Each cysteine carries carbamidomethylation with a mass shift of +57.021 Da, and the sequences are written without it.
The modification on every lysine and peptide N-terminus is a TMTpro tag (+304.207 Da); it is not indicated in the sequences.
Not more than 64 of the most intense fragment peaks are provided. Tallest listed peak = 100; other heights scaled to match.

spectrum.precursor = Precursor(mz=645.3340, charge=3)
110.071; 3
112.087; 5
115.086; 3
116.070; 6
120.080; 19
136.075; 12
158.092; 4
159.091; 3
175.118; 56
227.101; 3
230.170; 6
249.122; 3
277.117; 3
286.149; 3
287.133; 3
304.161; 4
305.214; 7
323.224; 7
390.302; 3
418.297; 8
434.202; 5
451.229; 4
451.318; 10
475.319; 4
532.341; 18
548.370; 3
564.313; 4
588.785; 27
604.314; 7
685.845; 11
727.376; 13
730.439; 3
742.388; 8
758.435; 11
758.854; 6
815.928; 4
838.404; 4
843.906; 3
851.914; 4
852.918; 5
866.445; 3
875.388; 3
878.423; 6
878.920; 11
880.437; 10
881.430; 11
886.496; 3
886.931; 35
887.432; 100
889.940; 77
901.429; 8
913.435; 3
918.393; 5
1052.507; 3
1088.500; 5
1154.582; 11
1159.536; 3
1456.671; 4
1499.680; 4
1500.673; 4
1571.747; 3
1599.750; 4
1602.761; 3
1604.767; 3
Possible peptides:
1. LGGPEAGLGEYLFER and a sodium ion in place of a proton (+21.982 Da), position not fixed by the fragments, 90%
From protein: Ferritin light chain (FTL, P02792)
Species: Homo sapiens
Precursor neutral mass: 1932.980 Da
Ions assigned:
mz,ion
112.087,Imm-R-NH3
120.080,Imm-F
136.075,Imm-Y
158.092,y1-NH3+
175.118,y1+
286.149,y2-H2O+
287.133,y2-NH3+
304.161,y2+
305.214,intact tag
390.302,a1+
418.297,b1+
434.202,y3-NH3+
451.229,y3+
475.319,b2+
532.341,b3+
564.313,y4+
588.785,y10++
727.376,y5+
730.439,a5+
758.435,b5+
758.854,y14++
886.496,b7+
918.393,y7-NH3+
1088.500,y9-NH3+
1159.536,y10-NH3+
1499.680,y14-NH3+
1500.673,y14-NH3+ isotope

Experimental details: Sample origin: Homo sapiens. Protease: trypsin. Which instrument and fragmentation? Orbitrap Exploris 480 and HCD.